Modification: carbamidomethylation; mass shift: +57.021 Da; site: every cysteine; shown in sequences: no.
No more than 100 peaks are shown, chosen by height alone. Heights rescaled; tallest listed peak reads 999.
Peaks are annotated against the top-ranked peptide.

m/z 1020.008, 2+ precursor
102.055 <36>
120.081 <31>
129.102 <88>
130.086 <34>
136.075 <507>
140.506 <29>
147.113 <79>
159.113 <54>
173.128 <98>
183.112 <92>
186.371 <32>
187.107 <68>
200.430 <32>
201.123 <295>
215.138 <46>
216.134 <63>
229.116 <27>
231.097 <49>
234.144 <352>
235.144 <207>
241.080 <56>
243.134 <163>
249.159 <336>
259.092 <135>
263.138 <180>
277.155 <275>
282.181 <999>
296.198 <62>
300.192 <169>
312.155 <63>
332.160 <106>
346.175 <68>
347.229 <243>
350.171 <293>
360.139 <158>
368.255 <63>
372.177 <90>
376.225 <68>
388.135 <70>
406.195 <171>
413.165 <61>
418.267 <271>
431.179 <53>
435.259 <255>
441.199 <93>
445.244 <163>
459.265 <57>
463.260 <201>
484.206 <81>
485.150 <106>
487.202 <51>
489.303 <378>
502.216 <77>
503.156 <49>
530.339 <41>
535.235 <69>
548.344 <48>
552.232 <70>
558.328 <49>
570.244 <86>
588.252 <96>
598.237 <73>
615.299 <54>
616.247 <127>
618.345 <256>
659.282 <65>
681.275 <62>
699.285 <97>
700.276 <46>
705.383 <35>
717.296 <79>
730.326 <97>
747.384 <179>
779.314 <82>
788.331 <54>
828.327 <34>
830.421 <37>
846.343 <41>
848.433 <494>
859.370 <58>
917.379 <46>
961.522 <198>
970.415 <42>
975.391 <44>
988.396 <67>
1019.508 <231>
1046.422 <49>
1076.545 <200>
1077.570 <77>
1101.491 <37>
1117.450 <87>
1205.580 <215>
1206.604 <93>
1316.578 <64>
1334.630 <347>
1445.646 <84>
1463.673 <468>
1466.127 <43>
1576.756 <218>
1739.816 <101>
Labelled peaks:
147.113	y1 +K
234.144	y2 +S
347.229	y3 +L
418.267	y4 +A
489.303	y5 +A
618.345	y6 +E
747.384	y7 +E
848.433	y8 +T
961.522	y9 +I
1076.545	y10 +D
1205.580	y11 +E
1334.630	y12 +E
1463.673	y13 +E
1576.756	y14 +L
1739.816	y15 +Y
201.123	b2 +LS
300.192	b3 +V
705.383	b6 +YLE
129.102	y1-H2O
130.086	y1-NH3
216.134	y2-H2O
830.421	y8-H2O
183.112	b2-H2O
282.181	b3-H2O
445.244	b4-H2O
558.328	b5-H2O
173.128	a2
159.113	int(SV-CO)
187.107	int(SV)
215.138	int(IT)
229.116	int(DI)
231.097	int(TE)
235.144	int(VY-CO)
241.080	int(EE-H2O)
243.134	int(LE)
249.159	int(YL-CO)
259.092	int(EE)
263.138	int(VY)
277.155	int(YL)
332.160	int(SVY-H2O)
350.171	int(SVY)
360.139	int(TEE)
372.177	int(LEE)
376.225	int(VYL)
388.135	int(EEE)
406.195	int(YLE)
431.179	int(TEEA)
487.202	int(EEDI)
102.055	imm(E)
136.075	imm(Y)
Leading candidate: LSVYLEEEDITEEAALSK
Assignment confidence: very strong, 99%
Calculated mass: 2037.9994 Da
Bond coverage: 16 of 17
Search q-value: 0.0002
Residues the ladder does not order: L1-S2

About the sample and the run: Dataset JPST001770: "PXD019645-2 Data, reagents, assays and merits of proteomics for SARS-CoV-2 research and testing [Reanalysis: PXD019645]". The proteins underwent trypsin digestion. The spectra were recorded on Orbitrap Fusion Lumos.